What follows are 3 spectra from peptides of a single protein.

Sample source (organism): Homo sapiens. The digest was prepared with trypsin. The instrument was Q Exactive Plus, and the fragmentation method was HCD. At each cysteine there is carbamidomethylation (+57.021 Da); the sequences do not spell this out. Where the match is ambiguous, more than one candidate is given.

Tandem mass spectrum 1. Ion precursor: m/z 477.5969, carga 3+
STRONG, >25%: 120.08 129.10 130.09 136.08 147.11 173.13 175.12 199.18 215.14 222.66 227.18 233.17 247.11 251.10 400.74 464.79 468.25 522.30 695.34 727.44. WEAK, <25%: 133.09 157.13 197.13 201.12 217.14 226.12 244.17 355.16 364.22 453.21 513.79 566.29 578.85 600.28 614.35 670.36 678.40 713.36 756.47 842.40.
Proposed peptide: [-17.0265]-QYIDKLNELRR - secure, 99%
Fragment ions:
136.08 → Y immonium
175.12 → y1
222.66 → y3^2
247.11 → a2
400.74 → y6^2
464.79 → y7^2
513.79 → y8-NH3^2
522.30 → y8^2
578.85 → y9^2
670.36 → y5-NH3

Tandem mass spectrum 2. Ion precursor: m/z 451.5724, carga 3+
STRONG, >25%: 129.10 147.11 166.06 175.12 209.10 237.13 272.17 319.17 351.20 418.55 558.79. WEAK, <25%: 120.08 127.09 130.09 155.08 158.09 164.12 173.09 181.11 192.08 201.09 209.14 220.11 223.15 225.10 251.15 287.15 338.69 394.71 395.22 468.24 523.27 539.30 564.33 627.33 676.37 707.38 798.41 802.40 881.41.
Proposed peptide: VHASRPASLDSGR - secure, 99%
Fragment ions:
158.09 → y1-NH3
175.12 → y1
209.14 → a2
237.13 → b2
319.17 → y3
351.20 → b7-H2O^2
394.71 → b8-H2O^2
418.55 → y12^3
523.27 → y10^2
558.79 → y11^2
627.33 → y12^2
802.40 → y8

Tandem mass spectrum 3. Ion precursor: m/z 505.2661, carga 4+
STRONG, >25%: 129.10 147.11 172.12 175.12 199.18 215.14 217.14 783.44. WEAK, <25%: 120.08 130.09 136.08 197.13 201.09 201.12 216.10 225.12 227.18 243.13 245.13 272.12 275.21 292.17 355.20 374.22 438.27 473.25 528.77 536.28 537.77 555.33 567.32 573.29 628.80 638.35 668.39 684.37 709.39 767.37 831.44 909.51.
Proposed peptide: MLLENKNHETVAAEYKK - secure, 99%
Fragment ions:
129.10 → y1-H2O
130.09 → y1-NH3
136.08 → Y immonium
147.11 → y1
217.14 → a2
245.13 → b2
272.12 → internal AAE
275.21 → y2
355.20 → y6^2
438.27 → y3
473.25 → y12^3
567.32 → y4
638.35 → y5
709.39 → y6
909.51 → y8

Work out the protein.
Girdin (CCDC88A, Q3V6T2).